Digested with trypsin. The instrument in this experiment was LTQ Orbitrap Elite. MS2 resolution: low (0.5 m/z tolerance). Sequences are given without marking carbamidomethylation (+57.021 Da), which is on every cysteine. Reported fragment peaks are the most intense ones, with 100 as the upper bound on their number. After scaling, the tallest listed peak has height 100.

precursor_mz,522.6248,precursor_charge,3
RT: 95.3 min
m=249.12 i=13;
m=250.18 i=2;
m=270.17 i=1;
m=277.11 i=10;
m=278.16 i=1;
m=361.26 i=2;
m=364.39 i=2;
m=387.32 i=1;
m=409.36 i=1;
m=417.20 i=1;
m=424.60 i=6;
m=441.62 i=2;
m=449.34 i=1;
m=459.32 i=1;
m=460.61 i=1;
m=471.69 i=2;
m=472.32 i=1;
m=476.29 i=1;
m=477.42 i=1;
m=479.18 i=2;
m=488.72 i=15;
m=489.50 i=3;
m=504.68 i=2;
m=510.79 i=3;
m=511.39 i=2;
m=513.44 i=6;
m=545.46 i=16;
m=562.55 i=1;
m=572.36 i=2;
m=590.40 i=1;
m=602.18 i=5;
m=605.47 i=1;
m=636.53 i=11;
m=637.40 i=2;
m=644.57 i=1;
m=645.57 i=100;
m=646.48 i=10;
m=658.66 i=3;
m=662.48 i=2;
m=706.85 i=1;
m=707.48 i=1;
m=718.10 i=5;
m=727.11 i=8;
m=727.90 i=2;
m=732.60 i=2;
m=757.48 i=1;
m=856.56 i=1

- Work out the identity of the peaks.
  - y9^2+, 488.72
- y10^2+ +L, 545.46
- y11^2+ +I, 602.18
- y12^2+ +S, 645.57
- y13^2+ +Y, 727.11
- b2 +LY, 277.11
- y12-H2O^2+, 636.53
- y13-H2O^2+, 718.10
- b5-H2O, 572.36
- a2, 249.12

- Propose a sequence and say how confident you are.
  LYSILGTTLKDEGR
Estimated confidence: confident

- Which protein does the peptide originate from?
  WD repeat-containing protein 1 (A0A8C0SLU8), residues 768 to 781 (not unique: other genes encoding it, 8).

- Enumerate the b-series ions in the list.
  b2.

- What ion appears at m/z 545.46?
  The annotation at m/z 545.46 is y10^2+, which stands for the last 10 residues (LGTTLKDEGR), charge 2+.

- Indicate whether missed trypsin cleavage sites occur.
  No cut occurred after K10, so the count is 1.